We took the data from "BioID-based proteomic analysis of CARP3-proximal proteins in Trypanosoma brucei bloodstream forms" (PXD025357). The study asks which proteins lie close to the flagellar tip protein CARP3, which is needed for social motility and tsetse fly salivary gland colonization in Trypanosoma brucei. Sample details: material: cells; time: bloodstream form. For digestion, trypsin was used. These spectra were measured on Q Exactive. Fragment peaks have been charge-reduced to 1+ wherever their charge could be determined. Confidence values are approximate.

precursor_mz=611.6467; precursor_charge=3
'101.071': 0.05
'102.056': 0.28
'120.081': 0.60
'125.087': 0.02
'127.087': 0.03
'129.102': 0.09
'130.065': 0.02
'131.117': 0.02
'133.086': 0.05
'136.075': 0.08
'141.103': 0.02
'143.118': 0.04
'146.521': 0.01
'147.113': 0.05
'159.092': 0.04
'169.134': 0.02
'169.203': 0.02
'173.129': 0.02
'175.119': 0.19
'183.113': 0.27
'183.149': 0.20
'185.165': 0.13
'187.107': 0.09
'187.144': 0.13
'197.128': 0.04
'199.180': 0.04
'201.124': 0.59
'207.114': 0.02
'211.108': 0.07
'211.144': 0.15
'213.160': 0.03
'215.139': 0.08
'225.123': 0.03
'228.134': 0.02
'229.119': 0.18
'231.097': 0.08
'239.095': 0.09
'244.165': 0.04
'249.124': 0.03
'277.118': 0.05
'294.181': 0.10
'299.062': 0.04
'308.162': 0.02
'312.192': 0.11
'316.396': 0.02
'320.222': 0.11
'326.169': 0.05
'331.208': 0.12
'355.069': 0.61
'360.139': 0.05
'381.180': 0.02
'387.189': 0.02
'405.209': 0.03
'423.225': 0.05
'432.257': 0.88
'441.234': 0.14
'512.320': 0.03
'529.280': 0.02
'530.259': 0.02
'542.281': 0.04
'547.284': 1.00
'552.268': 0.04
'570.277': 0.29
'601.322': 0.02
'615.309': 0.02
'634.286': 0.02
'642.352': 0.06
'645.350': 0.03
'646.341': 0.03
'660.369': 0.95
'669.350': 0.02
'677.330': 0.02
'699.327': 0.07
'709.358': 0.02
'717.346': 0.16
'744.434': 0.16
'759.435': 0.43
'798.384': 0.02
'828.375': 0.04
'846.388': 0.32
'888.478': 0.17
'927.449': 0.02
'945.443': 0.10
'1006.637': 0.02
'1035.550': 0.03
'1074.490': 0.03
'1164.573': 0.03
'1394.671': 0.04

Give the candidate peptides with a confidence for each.
- EVPLTEEFEVIDTGVR 99%

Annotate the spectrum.
- 102.056: a1
- 120.081: F immonium
- 169.134: VP-CO internal
- 175.119: y1
- 183.149: PL-CO internal
- 185.165: VI-CO internal
- 187.144: LT-CO internal
- 197.128: VP internal
- 201.124: a2
- 211.108: b2-H2O
- 211.144: PL internal
- 213.160: VI internal
- 215.139: LT internal
- 229.119: b2
- 231.097: TE internal
- 249.124: EF-CO internal
- 277.118: EF internal
- 294.181: PLT-H2O internal
- 308.162: b3-H2O
- 312.192: PLT internal
- 326.169: b3
- 331.208: y3
- 360.139: TEE internal
- 387.189: IDTG internal
- 432.257: y4
- 441.234: PLTE internal
- 529.280: y5-H2O
- 530.259: y5-NH3
- 547.284: y5
- 570.277: PLTEE internal
- 642.352: y6-H2O
- 660.369: y6
- 669.350: b6
- 717.346: PLTEEF internal
- 759.435: y7
- 798.384: b7
- 888.478: y8
- 927.449: b8-H2O
- 945.443: b8
- 1035.550: y9
- 1074.490: b9
- 1164.573: y10
- 1394.671: y12

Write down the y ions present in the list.
y1, y3, y4, y5, y6, y7, y8, y9, y10 and y12.

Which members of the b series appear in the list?
b2, b3, b6, b7, b8 and b9.

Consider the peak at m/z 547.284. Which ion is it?
The peak at m/z 547.284 is y5: the last 5 residues (DTGVR), charge 1+.